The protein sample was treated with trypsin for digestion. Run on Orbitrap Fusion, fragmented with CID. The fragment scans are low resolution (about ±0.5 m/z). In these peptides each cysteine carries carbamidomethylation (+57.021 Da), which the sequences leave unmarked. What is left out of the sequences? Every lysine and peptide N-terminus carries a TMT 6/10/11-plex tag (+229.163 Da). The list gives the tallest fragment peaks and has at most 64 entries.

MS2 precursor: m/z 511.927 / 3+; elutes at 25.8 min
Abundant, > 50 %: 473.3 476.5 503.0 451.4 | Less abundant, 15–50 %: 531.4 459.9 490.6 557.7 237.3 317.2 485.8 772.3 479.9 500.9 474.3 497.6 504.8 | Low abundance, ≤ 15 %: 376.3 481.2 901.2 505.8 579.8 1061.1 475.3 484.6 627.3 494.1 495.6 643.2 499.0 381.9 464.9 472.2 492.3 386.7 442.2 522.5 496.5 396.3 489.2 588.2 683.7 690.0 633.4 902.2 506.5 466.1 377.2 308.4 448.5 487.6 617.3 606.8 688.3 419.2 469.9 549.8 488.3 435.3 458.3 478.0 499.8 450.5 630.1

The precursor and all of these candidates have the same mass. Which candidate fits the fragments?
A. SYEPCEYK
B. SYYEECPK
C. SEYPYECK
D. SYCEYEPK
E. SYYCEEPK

B

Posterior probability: 99%
Fragment ions: y1 (376.3), y2 (473.3), y2++ (237.3), y3 (633.4), y4++ (381.9), b1 (317.2), b3 (643.2), b4 (772.3), b4++ (386.7), b5 (901.2), b5++ (451.4), b6++ (531.4), b7++ (579.8), y1 iso1 (377.2), y2 iso1 (474.3), b5 iso1 (902.2)